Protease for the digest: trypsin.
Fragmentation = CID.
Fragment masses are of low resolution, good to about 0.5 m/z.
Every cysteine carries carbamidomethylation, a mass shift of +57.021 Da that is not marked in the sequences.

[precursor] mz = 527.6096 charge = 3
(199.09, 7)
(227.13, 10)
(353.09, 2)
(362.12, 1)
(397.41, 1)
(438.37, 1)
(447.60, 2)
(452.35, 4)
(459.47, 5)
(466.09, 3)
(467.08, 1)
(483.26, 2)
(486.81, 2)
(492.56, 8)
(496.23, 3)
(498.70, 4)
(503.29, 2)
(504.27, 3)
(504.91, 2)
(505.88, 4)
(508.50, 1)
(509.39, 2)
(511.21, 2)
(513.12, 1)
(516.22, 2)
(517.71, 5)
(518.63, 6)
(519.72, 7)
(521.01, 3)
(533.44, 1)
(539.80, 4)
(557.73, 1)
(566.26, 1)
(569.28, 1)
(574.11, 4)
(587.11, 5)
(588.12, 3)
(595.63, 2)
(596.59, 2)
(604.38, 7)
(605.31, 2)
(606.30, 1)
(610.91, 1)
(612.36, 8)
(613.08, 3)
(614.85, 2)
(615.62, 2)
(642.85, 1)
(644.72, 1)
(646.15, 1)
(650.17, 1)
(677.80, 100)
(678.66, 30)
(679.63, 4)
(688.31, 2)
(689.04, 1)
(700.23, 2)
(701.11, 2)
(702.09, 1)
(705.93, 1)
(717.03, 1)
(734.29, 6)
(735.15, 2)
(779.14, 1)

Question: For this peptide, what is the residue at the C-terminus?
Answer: K (lysine).

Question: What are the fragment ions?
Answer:
a2: 199.09
b2: 227.13
y8++: 504.27
y9++: 539.80
y10++: 604.38
y5-H2O: 612.36
y11++: 677.80
y12++: 734.29

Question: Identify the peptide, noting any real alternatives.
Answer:
#1 LLFEALTYSHVCK (prob. 99%)

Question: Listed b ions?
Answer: b2.

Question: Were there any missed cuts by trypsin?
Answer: None.